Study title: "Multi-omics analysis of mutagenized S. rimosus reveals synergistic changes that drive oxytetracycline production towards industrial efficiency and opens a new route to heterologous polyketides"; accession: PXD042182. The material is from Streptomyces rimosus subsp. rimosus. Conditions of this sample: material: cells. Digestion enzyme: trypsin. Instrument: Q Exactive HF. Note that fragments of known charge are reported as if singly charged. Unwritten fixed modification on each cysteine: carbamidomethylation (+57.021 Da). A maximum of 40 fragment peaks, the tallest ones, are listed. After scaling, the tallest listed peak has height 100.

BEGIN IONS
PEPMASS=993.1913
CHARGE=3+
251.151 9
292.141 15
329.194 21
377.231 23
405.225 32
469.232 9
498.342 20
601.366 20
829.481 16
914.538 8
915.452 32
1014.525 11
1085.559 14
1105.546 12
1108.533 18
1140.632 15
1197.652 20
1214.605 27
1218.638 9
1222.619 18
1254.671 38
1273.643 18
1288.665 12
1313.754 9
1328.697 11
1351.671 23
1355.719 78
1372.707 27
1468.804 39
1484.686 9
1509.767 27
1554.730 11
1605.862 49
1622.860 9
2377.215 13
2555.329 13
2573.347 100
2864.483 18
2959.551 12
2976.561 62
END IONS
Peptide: LPGHPVDVVCQAVHLTGGPVDLDLLAER (confidence 90%)
Modifications: only the fixed ones
Precursor mass error: +1.0 ppm
Explained intensity: 64%
Bond coverage: 11 of 27
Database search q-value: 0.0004
Source protein: Linear gramicidin synthase subunit D (lgrD7, A0ABY3ZC86)
Position in protein: 53-80
Neutral mass: 2976.552 Da
Residues whose order the peaks leave open: P2-H4, P5-A12, P19-D21, L22-D23, L24-R28
Labelled peaks:
m/z 601.366: y5
m/z 829.481: y7
m/z 1140.632: y10
m/z 1197.652: y11
m/z 1254.671: y12
m/z 1355.719: y13
m/z 1468.804: y14
m/z 1605.862: y15
m/z 2573.347: y24
m/z 2864.483: y27
m/z 405.225: b4
m/z 1273.643: b12
m/z 1372.707: b13
m/z 1509.767: b14
m/z 1622.860: b15
m/z 2377.215: b23
m/z 2555.329: y24-18
m/z 1328.697: b26-18^2+
m/z 377.231: a4
m/z 251.151: int(HL)
m/z 292.141: int(PGH)